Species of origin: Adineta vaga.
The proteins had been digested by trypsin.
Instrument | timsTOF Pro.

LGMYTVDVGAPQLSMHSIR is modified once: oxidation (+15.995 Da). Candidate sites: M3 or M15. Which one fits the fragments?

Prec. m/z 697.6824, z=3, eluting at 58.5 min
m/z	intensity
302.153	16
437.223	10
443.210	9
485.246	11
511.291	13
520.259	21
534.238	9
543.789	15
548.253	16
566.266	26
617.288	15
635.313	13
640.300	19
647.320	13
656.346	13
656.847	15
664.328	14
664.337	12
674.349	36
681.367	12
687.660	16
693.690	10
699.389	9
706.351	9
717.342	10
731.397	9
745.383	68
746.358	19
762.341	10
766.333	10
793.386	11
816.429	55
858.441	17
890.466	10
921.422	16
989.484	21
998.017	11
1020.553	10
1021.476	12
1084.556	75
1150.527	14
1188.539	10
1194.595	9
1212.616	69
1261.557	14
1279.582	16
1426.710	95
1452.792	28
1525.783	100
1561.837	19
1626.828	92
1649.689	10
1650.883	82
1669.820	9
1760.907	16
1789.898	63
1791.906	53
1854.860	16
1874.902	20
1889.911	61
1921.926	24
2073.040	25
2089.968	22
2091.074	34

The ions y13 at 1426.710, y14 at 1525.783 and y15 at 1626.828 fit M15 and not M3. The modification resides on M15; written in full, LGMYTVDVGAPQLSM[Oxidation]HSIR.

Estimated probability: 99%
Explained peaks: 746.358 = y6, 1084.556 = y9, 1212.616 = y11, 656.346 = y12++, 1426.710 = y13, 1525.783 = y14, 1626.828 = y15, 1789.898 = y16, 989.484 = y18++, 302.153 = b3, 566.266 = b5, 485.246 = y8-H2O++, 1020.553 = y9-CH4SO, 1194.595 = y11-H2O, 548.253 = b5-H2O, 647.320 = b6-H2O, 656.847 = y12++ M+1